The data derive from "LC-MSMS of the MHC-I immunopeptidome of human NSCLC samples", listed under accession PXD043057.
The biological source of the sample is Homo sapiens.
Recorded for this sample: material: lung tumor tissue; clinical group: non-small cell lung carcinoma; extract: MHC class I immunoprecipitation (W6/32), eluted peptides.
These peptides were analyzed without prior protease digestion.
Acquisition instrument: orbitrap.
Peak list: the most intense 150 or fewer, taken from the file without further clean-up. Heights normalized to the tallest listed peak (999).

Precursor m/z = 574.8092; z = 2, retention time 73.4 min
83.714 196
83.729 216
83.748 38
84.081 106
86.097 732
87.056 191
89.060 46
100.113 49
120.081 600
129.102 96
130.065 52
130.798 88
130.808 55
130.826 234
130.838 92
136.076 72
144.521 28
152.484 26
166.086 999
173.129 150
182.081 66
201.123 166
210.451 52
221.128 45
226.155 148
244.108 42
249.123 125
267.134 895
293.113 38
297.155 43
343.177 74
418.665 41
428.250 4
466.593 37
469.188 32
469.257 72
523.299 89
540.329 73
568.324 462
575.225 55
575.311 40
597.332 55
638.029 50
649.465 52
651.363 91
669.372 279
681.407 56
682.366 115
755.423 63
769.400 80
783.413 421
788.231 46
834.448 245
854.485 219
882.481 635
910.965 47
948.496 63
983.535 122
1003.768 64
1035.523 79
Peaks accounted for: y1 = 166.086; y2 = 267.134; Imm-L/I = 86.097; b8 = 882.481; Imm-F = 120.081; int(PKGWV) = 568.324; b7 = 783.413; int(PKGWVT) = 669.372; y7 = 834.448; a8 = 854.485; Imm-N = 87.056; b2 = 201.123; a2 = 173.129; int(PK) = 226.155; y2-H2O = 249.123; b9 = 983.535; Imm-K-NH3 = 84.081; y9 = 1035.523; int(GWV) = 343.177; int(PKGW) = 469.257; y8 = 948.496; a7 = 755.423; b6 = 597.332; b3-H2O = 297.155; int(GW) = 244.108
Candidate: ISNPKGWVTF
Estimated confidence: 0.99
Elemental formula: C55H81N13O14
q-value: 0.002
Protein: Synaptojanin-1 (SYNJ1, O43426)